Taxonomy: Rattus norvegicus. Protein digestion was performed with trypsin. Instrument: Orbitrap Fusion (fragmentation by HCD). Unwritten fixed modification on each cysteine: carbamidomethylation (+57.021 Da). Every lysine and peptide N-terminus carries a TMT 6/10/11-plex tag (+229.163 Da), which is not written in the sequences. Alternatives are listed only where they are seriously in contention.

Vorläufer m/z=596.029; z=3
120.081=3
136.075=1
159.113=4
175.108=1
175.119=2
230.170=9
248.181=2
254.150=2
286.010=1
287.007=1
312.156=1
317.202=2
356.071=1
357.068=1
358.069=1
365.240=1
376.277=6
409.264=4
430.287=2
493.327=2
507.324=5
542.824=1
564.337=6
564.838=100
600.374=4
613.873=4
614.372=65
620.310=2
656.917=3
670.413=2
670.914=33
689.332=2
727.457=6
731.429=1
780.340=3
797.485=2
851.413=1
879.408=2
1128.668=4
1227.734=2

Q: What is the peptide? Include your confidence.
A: EKTPVDVILASVG [99%]

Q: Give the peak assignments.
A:
- 175.108: y2+
- 230.170: whole tag
- 312.156: PVD internal
- 409.264: b3++
- 507.324: b5++
- 564.838: b6++
- 614.372: b7++
- 670.914: b8++
- 727.457: b9++
- 797.485: b11-H2O++
- 1128.668: b6+
- 1227.734: b7+

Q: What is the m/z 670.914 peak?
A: The signal at m/z 670.914 is annotated b8++: the first 8 residues (EKTPVDVI), charge 2+.

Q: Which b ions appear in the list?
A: b3, b5, b6, b7, b8 and b9.

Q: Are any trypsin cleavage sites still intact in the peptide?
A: The count is 1, after K2.